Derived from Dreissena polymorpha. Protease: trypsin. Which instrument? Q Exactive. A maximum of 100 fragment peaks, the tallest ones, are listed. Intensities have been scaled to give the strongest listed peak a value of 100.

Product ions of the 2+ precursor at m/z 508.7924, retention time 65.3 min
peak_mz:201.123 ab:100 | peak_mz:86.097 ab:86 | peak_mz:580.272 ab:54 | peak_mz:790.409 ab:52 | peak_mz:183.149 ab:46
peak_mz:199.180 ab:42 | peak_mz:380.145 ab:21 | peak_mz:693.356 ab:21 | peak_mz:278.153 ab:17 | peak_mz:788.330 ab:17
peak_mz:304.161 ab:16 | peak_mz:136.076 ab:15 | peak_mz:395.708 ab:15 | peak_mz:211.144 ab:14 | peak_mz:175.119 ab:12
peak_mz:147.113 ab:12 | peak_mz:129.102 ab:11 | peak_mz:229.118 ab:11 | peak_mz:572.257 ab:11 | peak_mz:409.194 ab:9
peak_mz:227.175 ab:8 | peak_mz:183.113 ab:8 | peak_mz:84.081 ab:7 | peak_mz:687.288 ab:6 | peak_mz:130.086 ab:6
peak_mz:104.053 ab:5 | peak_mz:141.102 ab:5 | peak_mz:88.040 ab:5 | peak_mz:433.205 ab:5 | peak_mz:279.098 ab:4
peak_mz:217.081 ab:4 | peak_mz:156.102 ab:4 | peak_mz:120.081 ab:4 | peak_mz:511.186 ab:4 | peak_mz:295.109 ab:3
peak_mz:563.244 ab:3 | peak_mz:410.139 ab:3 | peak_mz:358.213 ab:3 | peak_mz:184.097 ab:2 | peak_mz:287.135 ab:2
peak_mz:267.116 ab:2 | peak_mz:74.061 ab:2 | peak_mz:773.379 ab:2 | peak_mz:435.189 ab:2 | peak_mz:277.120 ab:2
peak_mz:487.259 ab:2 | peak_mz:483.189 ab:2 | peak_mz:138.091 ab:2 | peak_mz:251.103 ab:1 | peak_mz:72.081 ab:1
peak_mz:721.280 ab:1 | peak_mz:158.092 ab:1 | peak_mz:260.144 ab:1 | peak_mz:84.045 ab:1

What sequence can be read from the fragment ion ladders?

Charge 2+ and m/z 508.7924 put the neutral mass of the precursor at 1015.570 Da.

Stepping through the y ions from the C-terminus, beginning from water plus a proton (19.018):
y1 175.119: +156.101 = R
y2 304.161: +129.042 = E
y3 433.205: +129.044 = E
y4 580.272: +147.067 = F
y5 693.356: +113.084 = L/I
y6 790.409: +97.053 = P
How far from the last y ion to MH+? 226.17 = a mass that would fit L/I + L/I

The steps fix <gap 226.17>PLFEER, where a mass stands for residues that they leave open. L stands for leucine or isoleucine, which have the same mass.

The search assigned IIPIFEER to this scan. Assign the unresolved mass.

226.17 = II (calculated 226.168)
Whole peptide: calculated 1015.570 Da, measured 1015.570.

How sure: 0.99
Assignments:
* 86.097 = imm. L/I
* 580.272 = y4
* 790.409 = y6
* 183.149 = IP-CO internal
* 199.180 = a2
* 693.356 = y5
* 304.161 = y2
* 395.708 = y6++
* 211.144 = IP internal
* 175.119 = y1
* 227.175 = b2
* 433.205 = y3
* 120.081 = imm. F
* 563.244 = y4-NH3
* 358.213 = PIF internal
* 287.135 = y2-NH3
* 773.379 = y6-NH3
* 277.120 = FE internal
* 487.259 = PIFE internal
* 158.092 = y1-NH3
* 84.045 = imm. E-H2O
Apparently also in the isolation window: DLTDYMMK [z=2] - y1 147.113, b2 229.118, y2 278.153, y3 409.194, y4 572.257, y5 687.288, y6 788.330